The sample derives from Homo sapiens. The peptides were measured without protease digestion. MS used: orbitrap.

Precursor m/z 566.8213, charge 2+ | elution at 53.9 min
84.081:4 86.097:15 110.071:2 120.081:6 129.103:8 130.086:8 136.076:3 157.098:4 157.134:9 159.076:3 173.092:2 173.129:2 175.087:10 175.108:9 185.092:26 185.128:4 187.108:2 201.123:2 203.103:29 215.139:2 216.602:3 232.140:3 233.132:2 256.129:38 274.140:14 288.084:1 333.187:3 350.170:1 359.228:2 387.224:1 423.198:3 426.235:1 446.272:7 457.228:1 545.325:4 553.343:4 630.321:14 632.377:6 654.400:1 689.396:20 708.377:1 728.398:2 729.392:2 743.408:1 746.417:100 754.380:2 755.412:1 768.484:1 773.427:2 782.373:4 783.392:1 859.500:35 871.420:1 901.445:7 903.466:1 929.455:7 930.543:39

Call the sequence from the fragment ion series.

Given a precursor m/z of 566.8213 and a charge of 2+, the neutral mass equals 1131.628 Da.

y ions in order from the C-terminus, measured from water plus a proton (19.018):
y2 232.140: +213.122 = a gap (could be G + R, or N + V, in either order)
y3 333.187: +101.047 = T
y4 446.272: +113.085 = L/I
y6 632.377: +186.105 = a gap (could be S + V, in either order)
y7 689.396: +57.019 = G
y8 746.417: +57.021 = G
y9 859.500: +113.083 = L/I
y10 930.543: +71.043 = A
Remainder from the last y ion to MH+: 202.09 = a gap (could be A + M, or C + V, or T + T, in either order)

Take a proton (1.007) as the start and read the b series from the N-terminus:
b2 203.103: +202.096 = a gap (could be A + M, or C + V, or T + T, in either order)
b3 274.140: +71.037 = A
b4 387.224: +113.084 = L/I

The steps fix <gap 202.096>ALGG<gap 186.105>LT<gap 213.122>, where a mass stands for residues that they leave open. L stands for leucine or isoleucine, which have the same mass.

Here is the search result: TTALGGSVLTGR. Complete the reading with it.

202.096: TT, 202.095 by calculation
186.105: SV, 186.100 by calculation
213.122: GR, 213.123 by calculation
The whole peptide comes to 1131.625 Da, against 1131.628 measured.

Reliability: near certain, 99%
Fragment ions:
232.140,y2
333.187,y3
446.272,y4
632.377,y6
689.396,y7
746.417,y8
859.500,y9
930.543,y10
203.103,b2
274.140,b3
387.224,b4
729.392,y8-NH3
185.092,b2-H2O
256.129,b3-H2O
426.235,b5-H2O
175.108,a2
359.228,a4
157.134,internal AL-CO
159.076,internal TG
173.092,internal TA
185.128,internal AL
187.108,internal SV
215.139,internal LT
86.097,immonium L/I